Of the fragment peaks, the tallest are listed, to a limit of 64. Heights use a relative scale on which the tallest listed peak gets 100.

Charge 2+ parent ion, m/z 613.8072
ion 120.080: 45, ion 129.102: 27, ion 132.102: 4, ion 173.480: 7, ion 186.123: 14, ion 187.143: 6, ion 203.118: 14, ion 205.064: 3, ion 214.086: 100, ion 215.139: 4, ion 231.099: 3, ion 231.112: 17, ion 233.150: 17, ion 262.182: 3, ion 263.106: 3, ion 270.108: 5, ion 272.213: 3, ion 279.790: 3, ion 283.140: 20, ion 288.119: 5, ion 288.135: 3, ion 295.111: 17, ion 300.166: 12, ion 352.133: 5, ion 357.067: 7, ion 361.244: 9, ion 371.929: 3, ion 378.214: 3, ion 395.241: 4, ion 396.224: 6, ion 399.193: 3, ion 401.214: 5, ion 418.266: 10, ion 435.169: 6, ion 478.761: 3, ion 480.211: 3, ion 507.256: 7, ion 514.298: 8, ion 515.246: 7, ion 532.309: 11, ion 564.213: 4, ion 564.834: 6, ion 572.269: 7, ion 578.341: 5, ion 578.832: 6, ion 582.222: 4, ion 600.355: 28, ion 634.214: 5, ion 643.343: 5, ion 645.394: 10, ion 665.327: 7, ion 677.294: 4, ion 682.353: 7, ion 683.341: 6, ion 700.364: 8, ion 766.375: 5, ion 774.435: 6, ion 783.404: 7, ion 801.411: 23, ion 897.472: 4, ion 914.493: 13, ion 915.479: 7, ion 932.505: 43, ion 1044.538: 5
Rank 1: FM(ox)GTELNGKTL
P(correct): 99%
Modified residues: oxidation on M2; Theoretical neutral mass: 1225.6013 Da; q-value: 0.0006; Protein match: D-3-phosphoglycerate dehydrogenase (PHGDH, O43175); Taxon: Homo sapiens
Ion assignments: 120.080 imm F | 132.102 y1+ | 215.139 y2-H2O+ | 231.112 b2-CH4SO+ | 233.150 y2+ | 270.108 internal-GTE-H2O | 288.119 internal-GTE | 288.135 b3-CH4SO+ | 295.111 b2+ | 300.166 internal-NGK | 352.133 b3+ | 361.244 y3+ | 401.214 internal-NGKT | 418.266 y4+ | 435.169 b4-H2O+ | 514.298 y5-H2O+ | 532.309 y5+ | 564.213 b5-H2O+ | 582.222 b5+ | 645.394 y6+ | 677.294 b6-H2O+ | 774.435 y7+ | 914.493 y9-H2O+ | 915.479 y9-NH3+ | 932.505 y9+

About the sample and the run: Origin (species): Homo sapiens. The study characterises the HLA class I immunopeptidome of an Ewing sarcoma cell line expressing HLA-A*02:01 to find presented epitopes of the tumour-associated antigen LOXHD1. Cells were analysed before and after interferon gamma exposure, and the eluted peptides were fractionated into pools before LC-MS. Sample conditions: run type: fraction series; strain: SK-N-MC expressing HLA-A*02:01; material: cells; health: Ewing sarcoma; treatment: untreated; extract: HLA class I peptides (bb7.2 immunoprecipitation); fraction: 10. Prep note: protease digestion skipped. Analysis was carried out on Orbitrap Fusion.